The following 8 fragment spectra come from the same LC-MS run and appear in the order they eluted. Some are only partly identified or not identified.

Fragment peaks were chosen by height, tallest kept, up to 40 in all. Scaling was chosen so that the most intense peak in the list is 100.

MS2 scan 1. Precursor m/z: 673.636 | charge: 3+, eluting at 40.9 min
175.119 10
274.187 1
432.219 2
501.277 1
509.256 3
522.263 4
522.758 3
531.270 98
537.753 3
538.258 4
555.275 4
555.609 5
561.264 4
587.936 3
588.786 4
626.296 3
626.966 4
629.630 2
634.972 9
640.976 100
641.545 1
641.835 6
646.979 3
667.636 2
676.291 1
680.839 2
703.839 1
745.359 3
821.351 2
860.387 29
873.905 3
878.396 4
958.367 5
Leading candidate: none found

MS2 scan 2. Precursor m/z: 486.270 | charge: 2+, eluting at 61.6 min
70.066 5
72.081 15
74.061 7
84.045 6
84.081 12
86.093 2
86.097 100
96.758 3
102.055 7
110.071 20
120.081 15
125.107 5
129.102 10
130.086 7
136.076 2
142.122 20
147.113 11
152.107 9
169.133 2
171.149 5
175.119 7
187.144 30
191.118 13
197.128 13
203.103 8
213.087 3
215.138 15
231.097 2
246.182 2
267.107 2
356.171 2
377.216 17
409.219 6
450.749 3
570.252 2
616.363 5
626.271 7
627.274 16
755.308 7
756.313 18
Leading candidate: AFHELQVK - 80%
Ions assigned:
72.081  Imm-V
84.045  Imm-E-H2O
84.081  Imm-K-NH3
86.097  Imm-L/I
102.055  Imm-E
110.071  Imm-H
120.081  Imm-F
129.102  y1-H2O
130.086  y1-NH3
147.113  y1
191.118  a2
246.182  y2
267.107  int. HE
356.171  b3
377.216  y6++
450.749  y7++
616.363  y5

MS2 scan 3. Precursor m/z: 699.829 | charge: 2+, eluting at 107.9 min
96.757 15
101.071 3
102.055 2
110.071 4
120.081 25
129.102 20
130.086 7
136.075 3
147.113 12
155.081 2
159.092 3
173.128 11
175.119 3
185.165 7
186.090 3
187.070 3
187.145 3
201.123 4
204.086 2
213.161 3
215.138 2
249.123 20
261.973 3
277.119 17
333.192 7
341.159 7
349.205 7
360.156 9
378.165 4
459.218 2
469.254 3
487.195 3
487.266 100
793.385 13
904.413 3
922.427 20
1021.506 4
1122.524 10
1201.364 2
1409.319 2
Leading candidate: FETVEGNC[Carbamidomethyl]ITTK - 95%
Bonds covered: 6 of 11
Stretches of unproven order: F1-E2, G6-I9
Ions assigned:
102.055  Imm-E
120.081  Imm-F
129.102  y1-H2O
130.086  y1-NH3
147.113  y1
173.128  int. TV-CO
187.070  int. EG
187.145  int. IT-CO
201.123  int. TV
215.138  int. IT
249.123  a2
277.119  b2
349.205  y3
360.156  b3-H2O
378.165  b3
459.218  b4-H2O
793.385  y7
904.413  y8-H2O
922.427  y8
1021.506  y9
1122.524  y10

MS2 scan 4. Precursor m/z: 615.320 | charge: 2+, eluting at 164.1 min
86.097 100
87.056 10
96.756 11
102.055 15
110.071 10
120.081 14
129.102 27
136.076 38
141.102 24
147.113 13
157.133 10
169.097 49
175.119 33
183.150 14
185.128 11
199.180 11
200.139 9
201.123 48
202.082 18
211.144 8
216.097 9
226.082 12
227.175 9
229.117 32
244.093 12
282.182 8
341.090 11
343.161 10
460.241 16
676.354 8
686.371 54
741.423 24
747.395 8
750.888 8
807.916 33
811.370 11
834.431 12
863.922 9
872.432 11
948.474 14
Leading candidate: QSC[Carbamidomethyl]IPADIGLR - 30%
Ions assigned:
86.097  Imm-L/I
175.119  y1
216.097  b2
282.182  int. IPA
741.423  y7

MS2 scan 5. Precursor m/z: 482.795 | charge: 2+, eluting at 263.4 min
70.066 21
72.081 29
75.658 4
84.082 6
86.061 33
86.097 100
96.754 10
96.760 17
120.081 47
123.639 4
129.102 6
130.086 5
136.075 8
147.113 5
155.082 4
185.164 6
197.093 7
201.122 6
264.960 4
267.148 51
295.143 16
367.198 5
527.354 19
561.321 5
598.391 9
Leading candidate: unknown

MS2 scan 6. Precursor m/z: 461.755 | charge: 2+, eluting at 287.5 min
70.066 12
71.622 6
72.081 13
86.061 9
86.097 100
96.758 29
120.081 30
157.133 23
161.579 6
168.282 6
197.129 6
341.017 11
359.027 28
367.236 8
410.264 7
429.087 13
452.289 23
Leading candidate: not identified

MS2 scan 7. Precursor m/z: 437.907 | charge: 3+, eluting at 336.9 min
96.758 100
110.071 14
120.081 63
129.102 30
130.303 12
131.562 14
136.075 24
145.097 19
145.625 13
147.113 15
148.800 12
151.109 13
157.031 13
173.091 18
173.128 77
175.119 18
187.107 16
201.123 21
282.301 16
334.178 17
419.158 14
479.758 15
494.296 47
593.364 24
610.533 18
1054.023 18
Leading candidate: none found

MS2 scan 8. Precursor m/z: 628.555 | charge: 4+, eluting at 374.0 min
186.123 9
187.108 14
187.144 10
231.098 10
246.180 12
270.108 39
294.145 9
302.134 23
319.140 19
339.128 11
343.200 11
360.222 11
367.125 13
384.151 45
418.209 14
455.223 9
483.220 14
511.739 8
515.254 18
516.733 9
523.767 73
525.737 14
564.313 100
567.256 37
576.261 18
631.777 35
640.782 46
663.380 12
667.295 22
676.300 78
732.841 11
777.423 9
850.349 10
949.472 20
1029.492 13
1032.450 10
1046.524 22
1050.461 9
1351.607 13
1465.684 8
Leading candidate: no reliable match

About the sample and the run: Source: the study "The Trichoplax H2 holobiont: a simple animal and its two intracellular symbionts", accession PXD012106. The origin of the sample is Trichoplax sp. H2. Sample conditions: material: whole animals. Digestion protease: trypsin. Spectra were acquired by HCD fragmentation; the instrument was Q Exactive.